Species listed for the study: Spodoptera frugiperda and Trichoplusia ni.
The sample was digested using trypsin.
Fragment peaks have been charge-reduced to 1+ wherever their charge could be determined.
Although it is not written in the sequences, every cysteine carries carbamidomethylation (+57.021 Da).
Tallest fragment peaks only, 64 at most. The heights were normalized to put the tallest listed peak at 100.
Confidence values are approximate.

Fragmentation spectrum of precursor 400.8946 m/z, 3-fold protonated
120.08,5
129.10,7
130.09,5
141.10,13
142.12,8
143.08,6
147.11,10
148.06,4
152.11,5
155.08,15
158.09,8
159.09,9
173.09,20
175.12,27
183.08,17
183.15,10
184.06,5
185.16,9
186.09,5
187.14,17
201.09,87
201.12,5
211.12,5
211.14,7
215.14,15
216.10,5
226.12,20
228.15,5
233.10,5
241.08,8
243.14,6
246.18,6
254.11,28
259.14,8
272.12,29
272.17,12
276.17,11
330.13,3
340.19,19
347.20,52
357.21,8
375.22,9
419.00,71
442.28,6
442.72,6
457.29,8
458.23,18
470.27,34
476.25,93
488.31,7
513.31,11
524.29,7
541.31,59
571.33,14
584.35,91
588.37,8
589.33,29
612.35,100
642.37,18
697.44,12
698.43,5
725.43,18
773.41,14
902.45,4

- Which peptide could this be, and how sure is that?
  1) ARLEAALEATR (prob. 99%)

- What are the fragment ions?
  y1-NH3+ (158.09), y1+ (175.12), b2-NH3+ (211.12), b2+ (228.15), internal EAA-H2O (254.11), y2-NH3+ (259.14), internal EAA (272.12), y2+ (276.17), y3+ (347.20), a4+ (442.28), y4-H2O+ (458.23), b4+ (470.27), y4+ (476.25), a5+ (513.31), b5+ (541.31), a6+ (584.35), y5+ (589.33), b6+ (612.35), b7+ (725.43)

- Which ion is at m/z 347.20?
  m/z: 347.20 | Ion: y3+ | Description: the last 3 residues (ATR), charge 1+